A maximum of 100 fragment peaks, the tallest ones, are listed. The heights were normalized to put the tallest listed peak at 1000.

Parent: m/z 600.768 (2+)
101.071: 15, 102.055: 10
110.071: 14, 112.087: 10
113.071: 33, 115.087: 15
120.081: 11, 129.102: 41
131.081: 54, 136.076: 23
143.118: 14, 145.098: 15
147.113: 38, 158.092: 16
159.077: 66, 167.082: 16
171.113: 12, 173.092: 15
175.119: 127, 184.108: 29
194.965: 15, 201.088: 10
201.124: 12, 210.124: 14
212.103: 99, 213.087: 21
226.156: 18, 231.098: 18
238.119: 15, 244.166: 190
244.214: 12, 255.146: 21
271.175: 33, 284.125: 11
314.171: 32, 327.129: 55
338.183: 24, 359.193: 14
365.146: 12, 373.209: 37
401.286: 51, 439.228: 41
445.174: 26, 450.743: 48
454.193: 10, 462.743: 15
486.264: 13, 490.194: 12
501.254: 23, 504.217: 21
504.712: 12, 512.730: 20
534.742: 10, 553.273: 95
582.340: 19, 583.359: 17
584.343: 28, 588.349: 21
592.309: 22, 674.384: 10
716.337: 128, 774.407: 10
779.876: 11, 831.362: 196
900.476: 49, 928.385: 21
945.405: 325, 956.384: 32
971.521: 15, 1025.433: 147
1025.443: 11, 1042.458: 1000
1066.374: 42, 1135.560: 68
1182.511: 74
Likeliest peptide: GTPNDYNTYR (firm, 99%)
Formula: C51H73N15O19; Calculated monoisotopic mass: 1199.5207 Da; Explained intensity: 65%; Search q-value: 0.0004; Stretches of unproven order: G1-T2
Identified fragments: 175.119 = y1+; 338.183 = y2+; 439.228 = y3+; 553.273 = y4+; 716.337 = y5+; 831.362 = y6+; 945.405 = y7+; 1042.458 = y8+; 159.077 = b2+; 158.092 = y1-NH3+; 928.385 = y7-NH3+; 1025.433 = y8-NH3+; 512.730 = y8-H2O++; 238.119 = b3-H2O+; 131.081 = a2+; 184.108 = int(PN-CO); 212.103 = int(PN); 327.129 = int(PND); 490.194 = int(PNDY); 112.087 = immonium R-NH3; 136.076 = immonium Y

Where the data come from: Source organism: Nicotiana benthamiana. Conditions of this sample: material: leaf nuclear fractions and isolated Cajal bodies; extract: fluorescence-activated sorted nuclei and particles, crosslink reversed; method: label-free, Orbitrap Exploris 480, top20 HCD; pooled peak list. Protease: trypsin. Where isotope peaks gave a fragment's charge, it was converted to its singly charged m/z.